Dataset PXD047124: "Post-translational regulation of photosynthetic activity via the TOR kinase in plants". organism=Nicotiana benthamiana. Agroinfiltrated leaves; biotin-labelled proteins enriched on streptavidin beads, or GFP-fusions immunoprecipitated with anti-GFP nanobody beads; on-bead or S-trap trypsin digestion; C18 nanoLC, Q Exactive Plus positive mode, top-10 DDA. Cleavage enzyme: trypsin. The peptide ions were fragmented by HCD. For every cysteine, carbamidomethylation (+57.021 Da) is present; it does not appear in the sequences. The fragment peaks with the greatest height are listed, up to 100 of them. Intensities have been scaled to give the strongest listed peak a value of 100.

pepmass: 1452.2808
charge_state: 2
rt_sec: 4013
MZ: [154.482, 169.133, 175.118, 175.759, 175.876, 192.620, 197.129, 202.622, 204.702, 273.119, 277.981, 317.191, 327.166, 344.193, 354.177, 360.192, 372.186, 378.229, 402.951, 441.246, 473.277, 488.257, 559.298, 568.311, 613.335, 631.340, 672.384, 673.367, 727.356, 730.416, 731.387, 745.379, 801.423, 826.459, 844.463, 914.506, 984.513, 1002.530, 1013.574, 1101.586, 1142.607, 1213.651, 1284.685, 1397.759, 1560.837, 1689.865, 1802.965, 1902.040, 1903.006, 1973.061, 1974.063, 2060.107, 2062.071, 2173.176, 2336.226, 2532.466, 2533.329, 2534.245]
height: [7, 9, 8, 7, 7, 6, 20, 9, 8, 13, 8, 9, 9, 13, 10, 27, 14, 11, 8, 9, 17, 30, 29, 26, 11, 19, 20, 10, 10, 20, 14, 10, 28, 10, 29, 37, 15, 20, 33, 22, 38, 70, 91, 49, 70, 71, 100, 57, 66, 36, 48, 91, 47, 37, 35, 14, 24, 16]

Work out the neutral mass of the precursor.
Evaluating 2 × (m/z − 1.00728) gives 2902.547 Da.

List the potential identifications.
VGSGAPVYLSAVLEYLAAEVLELAGNAAR
ID confidence: 99%

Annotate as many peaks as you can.
ion	m/z
y1	175.118
y3	317.191
y5	488.257
y6	559.298
y7	672.384
y8	801.423
y9	914.506
y10	1013.574
y11	1142.607
y12	1213.651
y13	1284.685
y14	1397.759
y15	1560.837
y16	1689.865
y17	1802.965
y18	1902.040
y19	1973.061
y20	2060.107
y21	2173.176
y22	2336.226
b5	372.186
b7	568.311
b8	731.387
b9	844.463
b11	1002.530
b12	1101.586
b5-H2O	354.177
b9-H2O	826.459
b11-H2O	984.513
a5	344.193
int. PV-CO	169.133
int. PV	197.129
int. GSGA	273.119
int. PVY	360.192
int. PVYL	473.277
int. PVYLSA	631.340
y19 isotope	1974.063

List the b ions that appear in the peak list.
b5, b7, b8, b9, b11 and b12.

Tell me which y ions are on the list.
y1, y3, y5, y6, y7, y8, y9, y10, y11, y12, y13, y14, y15, y16, y17, y18, y19, y20, y21 and y22.

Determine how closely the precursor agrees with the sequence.
A theoretical m/z of 1452.2793 puts the error at +1.0 ppm.